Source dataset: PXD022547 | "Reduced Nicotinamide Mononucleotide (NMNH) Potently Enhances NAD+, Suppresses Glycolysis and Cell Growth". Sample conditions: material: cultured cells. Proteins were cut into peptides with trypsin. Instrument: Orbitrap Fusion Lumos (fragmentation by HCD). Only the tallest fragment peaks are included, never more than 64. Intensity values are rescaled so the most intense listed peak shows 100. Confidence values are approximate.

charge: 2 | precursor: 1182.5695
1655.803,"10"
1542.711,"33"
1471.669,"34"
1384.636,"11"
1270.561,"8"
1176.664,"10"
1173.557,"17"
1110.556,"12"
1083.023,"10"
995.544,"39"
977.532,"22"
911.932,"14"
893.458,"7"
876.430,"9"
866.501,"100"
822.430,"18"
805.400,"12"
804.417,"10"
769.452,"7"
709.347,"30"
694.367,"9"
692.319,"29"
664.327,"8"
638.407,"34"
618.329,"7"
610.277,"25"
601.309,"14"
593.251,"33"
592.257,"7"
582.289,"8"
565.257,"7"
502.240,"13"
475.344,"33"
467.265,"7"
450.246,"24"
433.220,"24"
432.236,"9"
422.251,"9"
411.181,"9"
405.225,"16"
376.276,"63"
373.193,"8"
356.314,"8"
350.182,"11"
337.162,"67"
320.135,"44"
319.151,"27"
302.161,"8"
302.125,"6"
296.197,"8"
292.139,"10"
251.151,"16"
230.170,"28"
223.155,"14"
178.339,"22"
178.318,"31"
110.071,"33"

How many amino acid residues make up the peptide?
Length: 18 residues.

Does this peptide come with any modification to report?
Yes, report carbamidomethylation on C5, carbamidomethylation on C11 and a TMT 6/10/11-plex tag on K18.

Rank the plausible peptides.
QAHLC(+57.02)VLASNC(+57.02)DEPMYVK(+229.16) [high, 99%]

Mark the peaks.
866.501 = y5; 337.162 = b3; 376.276 = y1; 320.135 = b3-17; 995.544 = y6; 638.407 = y3; 1471.669 = y10; 475.344 = y2; 1542.711 = y11; 110.071 = Imm-H; 593.251 = b5-17; 709.347 = b6; 692.319 = b6-17; 230.170 = cleaved tag; 319.151 = b3-18; 610.277 = b5; 450.246 = b4; 433.220 = b4-17; 977.532 = y6-18; 822.430 = b7; 1173.557 = p-18^2+; 251.151 = internal HL; 223.155 = internal HL-28; 805.400 = b7-17; 1384.636 = y9; 1655.803 = y12; 1083.023 = y16^2+; 804.417 = b7-18; 422.251 = a4; 432.236 = b4-18; 411.181 = internal HLC(+57.02); 373.193 = internal LC(+57.02)V; 893.458 = b8; 769.452 = y4

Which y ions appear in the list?
y1, y2, y3, y4, y5, y6, y9, y10, y11, y12 and y16.